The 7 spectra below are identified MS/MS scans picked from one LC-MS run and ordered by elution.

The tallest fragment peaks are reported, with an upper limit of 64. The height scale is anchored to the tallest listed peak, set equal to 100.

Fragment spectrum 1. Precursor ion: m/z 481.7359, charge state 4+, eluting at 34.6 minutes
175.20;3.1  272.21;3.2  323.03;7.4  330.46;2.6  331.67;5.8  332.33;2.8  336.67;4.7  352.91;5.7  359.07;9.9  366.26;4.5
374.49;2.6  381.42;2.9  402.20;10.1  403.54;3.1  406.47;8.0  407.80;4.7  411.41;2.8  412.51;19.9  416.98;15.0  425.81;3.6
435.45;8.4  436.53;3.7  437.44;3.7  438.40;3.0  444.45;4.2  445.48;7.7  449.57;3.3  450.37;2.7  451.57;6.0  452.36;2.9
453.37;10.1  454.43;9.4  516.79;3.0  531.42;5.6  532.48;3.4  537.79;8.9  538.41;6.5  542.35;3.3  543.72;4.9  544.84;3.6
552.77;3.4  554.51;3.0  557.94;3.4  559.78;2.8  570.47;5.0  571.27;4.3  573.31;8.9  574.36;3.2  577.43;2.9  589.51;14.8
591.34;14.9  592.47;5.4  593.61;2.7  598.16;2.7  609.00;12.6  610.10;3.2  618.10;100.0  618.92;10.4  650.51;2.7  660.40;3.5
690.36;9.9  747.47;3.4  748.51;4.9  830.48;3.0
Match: KMEDSVGCLETAEEVKR
Match confidence: probable
Protein's organism: Homo sapiens
Annotated peaks: 175.20 y1 | 359.07 y9^3+ | 402.20 y3 | 412.51 y11^3+ | 416.98 y7^2+ or b8-H2O^2+ | 531.42 y4 | 537.79 y9^2+ or b10-H2O^2+ | 573.31 b5-H2O | 589.51 y10^2+ | 591.34 b5 | 592.47 b5 M+1 | 609.00 y11-H2O^2+ | 618.10 y11^2+ | 660.40 y5 | 690.36 b6 | 747.47 b7

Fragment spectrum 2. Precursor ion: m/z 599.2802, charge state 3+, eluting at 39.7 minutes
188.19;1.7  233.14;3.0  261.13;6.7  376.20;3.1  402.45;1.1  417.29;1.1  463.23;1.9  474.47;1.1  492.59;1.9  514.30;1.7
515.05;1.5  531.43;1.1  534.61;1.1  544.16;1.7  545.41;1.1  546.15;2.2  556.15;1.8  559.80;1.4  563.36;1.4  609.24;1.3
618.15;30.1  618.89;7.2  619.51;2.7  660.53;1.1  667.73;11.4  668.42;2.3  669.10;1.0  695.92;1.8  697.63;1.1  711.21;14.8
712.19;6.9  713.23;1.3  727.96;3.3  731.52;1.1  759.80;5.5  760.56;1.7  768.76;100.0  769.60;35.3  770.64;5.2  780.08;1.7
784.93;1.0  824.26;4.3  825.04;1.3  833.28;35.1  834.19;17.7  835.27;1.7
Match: MEDSVGCLETAEEVKR
Match confidence: probable
Protein's organism: Homo sapiens
Annotated peaks: 233.14 a2 | 261.13 b2 | 376.20 b3 | 618.15 y11^2+ | 667.73 y12^2+ | 711.21 y13^2+ | 768.76 y14^2+ | 833.28 y15^2+

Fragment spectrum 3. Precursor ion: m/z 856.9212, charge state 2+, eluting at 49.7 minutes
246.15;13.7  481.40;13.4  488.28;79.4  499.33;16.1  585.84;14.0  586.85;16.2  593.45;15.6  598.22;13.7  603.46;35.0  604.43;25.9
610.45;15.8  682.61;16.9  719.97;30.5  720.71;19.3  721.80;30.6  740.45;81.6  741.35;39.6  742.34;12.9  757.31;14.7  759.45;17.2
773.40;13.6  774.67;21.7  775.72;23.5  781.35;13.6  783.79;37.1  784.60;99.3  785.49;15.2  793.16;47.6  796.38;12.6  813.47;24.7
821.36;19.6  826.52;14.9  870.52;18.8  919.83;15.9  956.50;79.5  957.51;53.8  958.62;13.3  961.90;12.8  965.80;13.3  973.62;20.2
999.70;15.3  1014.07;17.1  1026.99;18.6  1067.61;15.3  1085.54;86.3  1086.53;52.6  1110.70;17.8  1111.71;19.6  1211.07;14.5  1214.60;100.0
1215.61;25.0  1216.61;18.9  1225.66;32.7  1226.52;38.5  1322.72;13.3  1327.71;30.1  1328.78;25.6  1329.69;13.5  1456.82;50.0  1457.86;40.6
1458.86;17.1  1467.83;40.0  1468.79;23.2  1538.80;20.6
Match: KQELEEICHDLEAR
Match confidence: probable
Protein's organism: Homo sapiens
Annotated peaks: 246.15 y2 | 481.40 b4-H2O | 488.28 y4 | 499.33 b4 | 603.46 y5 | 610.45 b5-H2O | 740.45 y6 | 741.35 y6 M+1 | 757.31 b6 | 793.16 y13^2+ | 826.52 y7-NH3 | 870.52 b7 | 956.50 y8 | 957.51 y8 M+1 | 973.62 b8 | 1067.61 y9-H2O | 1085.54 y9 | 1086.53 y9 M+1 | 1110.70 b9 | 1214.60 y10 | 1215.61 y10 M+1 | 1225.66 b10 | 1327.71 y11 | 1328.78 y11 M+1 | 1456.82 y12 | 1457.86 y12 M+1 | 1467.83 b12 | 1468.79 b12 M+1 | 1538.80 b13

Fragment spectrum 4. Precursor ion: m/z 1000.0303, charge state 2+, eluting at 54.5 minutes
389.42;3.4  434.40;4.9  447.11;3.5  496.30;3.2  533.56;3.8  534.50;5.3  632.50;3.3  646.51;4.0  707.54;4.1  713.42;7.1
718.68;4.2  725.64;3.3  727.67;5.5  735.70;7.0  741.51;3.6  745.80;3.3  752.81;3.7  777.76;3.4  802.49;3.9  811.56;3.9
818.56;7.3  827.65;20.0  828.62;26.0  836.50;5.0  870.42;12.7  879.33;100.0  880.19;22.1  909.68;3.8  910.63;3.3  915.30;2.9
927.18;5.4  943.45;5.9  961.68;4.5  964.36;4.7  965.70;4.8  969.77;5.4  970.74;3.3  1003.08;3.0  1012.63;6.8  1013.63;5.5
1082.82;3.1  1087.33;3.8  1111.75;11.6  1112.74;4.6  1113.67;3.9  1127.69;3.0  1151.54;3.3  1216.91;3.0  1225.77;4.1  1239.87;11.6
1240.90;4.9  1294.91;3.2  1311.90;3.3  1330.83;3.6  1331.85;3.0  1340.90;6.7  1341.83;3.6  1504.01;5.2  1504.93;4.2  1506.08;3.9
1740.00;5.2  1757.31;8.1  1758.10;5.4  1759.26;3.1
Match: NKPGVYTKVCNYVSWIK
Match confidence: probable
Protein's organism: Bos taurus
Annotated peaks: 533.56 y4 | 632.50 y5 | 870.42 y15-H2O^2+ or b15^2+ | 879.33 y15^2+ | 909.68 y7 | 969.77 b9-H2O | 1012.63 y8 | 1013.63 y8 M+1 | 1111.75 y9 | 1112.74 y9 M+1 | 1239.87 y10 | 1240.90 y10 M+1 | 1340.90 y11 | 1341.83 y11 M+1 | 1504.01 y12 | 1504.93 y12 M+1 | 1740.00 b15 | 1757.31 y15

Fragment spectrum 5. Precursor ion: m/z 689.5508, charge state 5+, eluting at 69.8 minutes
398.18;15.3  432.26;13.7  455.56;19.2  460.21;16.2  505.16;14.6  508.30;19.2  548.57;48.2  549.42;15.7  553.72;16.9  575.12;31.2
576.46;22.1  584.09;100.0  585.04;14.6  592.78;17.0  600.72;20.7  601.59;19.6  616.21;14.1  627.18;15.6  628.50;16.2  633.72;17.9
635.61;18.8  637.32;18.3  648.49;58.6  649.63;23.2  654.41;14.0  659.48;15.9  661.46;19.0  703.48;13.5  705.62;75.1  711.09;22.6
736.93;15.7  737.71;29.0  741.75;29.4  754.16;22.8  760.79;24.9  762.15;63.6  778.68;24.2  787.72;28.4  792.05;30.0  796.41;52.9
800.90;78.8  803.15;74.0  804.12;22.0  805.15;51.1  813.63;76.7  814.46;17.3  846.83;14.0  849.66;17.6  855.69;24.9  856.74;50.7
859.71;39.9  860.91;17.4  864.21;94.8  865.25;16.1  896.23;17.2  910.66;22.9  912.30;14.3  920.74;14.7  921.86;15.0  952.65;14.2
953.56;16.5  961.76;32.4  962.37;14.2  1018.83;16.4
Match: MNPPKFSKVEDMAELTCLNEASVLHNLKER
Match confidence: probable
Protein's organism: Homo sapiens
Annotated peaks: 432.26 y3 | 548.57 y9^2+ | 584.09 y10^2+ | 637.32 b11^2+ | 648.49 y11^2+ | 659.48 y5 | 705.62 y12^2+ | 762.15 y13^2+ | 796.41 y6 | 803.15 b14^2+ | 813.63 y14^2+ | 859.71 b15^2+ | 864.21 y15^2+ | 920.74 y16^2+ | 961.76 b17^2+

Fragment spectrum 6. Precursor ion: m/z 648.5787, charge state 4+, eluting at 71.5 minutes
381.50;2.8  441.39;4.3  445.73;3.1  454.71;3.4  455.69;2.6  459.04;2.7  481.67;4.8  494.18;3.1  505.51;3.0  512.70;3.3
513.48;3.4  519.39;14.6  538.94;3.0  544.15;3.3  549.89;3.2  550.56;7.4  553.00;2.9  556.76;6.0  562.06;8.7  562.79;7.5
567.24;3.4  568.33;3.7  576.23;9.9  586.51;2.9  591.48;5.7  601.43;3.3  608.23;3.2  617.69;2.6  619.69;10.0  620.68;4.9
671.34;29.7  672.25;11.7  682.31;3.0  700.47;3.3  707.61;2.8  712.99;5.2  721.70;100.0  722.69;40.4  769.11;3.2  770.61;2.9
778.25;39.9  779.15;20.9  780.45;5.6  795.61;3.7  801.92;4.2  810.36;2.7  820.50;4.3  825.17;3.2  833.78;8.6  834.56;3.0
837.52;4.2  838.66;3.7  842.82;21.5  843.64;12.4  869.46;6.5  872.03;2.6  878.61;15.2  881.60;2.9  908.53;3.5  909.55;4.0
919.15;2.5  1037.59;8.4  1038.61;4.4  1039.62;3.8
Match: FSKVEDMAELTCLNEASVLHNLK
Match confidence: probable
Annotated peaks: 519.39 b9^2+ or y14^3+ | 562.06 y15^3+ | 576.23 b10^2+ | 619.69 y11^2+ | 671.34 y12^2+ | 721.70 y13^2+ | 778.25 y14^2+ or b21^3+ | 833.78 y15-H2O^2+ or y15-NH3^2+ | 837.52 b7 | 842.82 y15^2+ | 881.60 y8 | 908.53 b8 | 1037.59 b9 | 1038.61 b9 M+1

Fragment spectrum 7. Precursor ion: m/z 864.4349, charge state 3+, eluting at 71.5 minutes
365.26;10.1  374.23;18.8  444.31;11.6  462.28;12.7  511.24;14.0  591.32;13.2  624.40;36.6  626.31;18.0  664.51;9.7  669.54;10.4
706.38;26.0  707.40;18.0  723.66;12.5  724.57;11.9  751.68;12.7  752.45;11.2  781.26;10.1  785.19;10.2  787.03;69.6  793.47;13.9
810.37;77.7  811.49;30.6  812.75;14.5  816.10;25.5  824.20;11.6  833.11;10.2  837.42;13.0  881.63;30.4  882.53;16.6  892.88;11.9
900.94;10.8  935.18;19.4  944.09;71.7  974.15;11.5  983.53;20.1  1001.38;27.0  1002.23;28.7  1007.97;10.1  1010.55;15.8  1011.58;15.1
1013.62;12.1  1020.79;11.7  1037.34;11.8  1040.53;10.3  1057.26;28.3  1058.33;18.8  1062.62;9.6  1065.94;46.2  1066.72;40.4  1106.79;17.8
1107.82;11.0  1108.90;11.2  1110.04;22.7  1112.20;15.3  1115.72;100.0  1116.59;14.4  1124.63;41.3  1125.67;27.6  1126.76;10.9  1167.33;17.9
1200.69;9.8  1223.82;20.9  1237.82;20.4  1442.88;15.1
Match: FSKVEDMAELTCLNEASVLHNLK
Match confidence: probable
Annotated peaks: 374.23 y3 | 444.31 b4-H2O | 462.28 b4 | 511.24 y4 | 591.32 b5 | 624.40 y5 | 626.31 b11^2+ | 706.38 b6 | 793.47 y7-NH3 | 810.37 y7 | 811.49 y7 M+1 | 837.42 b7 | 881.63 y8 | 882.53 y8 M+1 | 1010.55 y9 | 1037.34 b9 | 1065.94 y19^2+ | 1124.63 y10 | 1125.67 y10 M+1 | 1237.82 y11

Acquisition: Species of origin: Homo sapiens. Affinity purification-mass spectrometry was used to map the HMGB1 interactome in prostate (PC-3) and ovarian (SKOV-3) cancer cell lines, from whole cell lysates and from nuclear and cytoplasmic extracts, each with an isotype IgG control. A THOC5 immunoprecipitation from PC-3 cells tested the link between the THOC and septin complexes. Recorded for this sample: material: cancer cells. The protein sample was treated with trypsin for digestion. Measured on LTQ Orbitrap Velos (CID). Fragment masses are of low resolution, good to about 0.5 m/z.